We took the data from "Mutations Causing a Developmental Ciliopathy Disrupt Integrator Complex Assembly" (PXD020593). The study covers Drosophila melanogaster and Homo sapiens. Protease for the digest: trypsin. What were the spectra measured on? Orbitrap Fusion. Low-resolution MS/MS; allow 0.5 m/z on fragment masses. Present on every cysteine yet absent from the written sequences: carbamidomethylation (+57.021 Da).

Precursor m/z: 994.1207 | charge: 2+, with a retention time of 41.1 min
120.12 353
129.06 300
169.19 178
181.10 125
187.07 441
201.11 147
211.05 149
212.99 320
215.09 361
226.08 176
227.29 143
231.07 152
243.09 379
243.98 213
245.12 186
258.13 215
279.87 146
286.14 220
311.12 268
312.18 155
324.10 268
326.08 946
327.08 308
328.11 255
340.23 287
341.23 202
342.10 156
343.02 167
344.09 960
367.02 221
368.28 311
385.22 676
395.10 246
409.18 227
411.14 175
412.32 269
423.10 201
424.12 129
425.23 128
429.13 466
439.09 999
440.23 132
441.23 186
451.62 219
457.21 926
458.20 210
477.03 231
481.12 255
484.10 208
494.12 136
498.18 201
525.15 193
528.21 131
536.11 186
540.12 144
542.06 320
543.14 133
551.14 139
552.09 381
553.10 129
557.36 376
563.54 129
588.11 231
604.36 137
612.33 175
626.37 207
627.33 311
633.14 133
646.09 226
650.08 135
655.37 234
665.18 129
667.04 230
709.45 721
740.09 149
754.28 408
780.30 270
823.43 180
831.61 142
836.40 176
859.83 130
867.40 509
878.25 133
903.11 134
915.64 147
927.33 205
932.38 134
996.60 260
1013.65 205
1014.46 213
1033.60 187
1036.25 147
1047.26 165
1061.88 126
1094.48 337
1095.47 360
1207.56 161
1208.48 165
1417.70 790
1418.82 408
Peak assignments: 385.22 = y3; 498.18 = y4; 626.37 = y5; 754.28 = y6; 867.40 = y7; 1094.48 = y9; 1207.56 = y10; 604.36 = y10²⁺; 1417.70 = y12; 709.45 = y12²⁺; 243.09 = b2; 344.09 = b3; 457.21 = b4; 780.30 = b7; 481.12 = y4-NH3; 326.08 = b3-H2O; 439.09 = b4-H2O; 552.09 = b5-H2O; 215.09 = a2; 429.13 = a4; 440.23 = b4-H2O isotope; 458.20 = b4 isotope; 553.10 = b5-H2O isotope; 1418.82 = y12 isotope
Suggested sequence: LETILPLLVQLQQLPIR - 99%
Precursor mass error: +1.4 ppm | Backbone bonds with an ion: 11 of 16 | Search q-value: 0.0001 | Stretches of unproven order: L1-E2, P6-L7, V9-Q10, P15-R17